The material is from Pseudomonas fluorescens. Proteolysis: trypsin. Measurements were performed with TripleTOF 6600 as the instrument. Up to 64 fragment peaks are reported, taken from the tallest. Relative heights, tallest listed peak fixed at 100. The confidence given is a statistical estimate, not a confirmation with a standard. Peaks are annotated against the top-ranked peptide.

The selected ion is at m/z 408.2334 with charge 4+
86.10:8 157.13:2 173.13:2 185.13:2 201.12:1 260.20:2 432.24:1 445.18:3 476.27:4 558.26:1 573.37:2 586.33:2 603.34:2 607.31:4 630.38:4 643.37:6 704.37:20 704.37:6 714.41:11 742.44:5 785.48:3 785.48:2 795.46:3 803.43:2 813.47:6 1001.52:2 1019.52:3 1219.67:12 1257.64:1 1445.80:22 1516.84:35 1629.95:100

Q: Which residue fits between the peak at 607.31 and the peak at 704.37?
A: The residue mass of proline (P) is 97.05, which matches the gap of 97.06.

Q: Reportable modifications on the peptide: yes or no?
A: No.

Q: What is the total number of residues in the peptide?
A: Its length is 15 residues.

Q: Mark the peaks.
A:
86.10  Imm-L/I
157.13  a2+
185.13  b2+
260.20  y2+
432.24  internal AGFR
445.18  internal PMSE
476.27  y4+
558.26  internal PMSEI
607.31  y5+
704.37  y6+
803.43  y7+
1445.80  y13+
1516.84  y14+

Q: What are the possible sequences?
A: IAGFRPGKVPMSEIK
Estimated confidence: 99%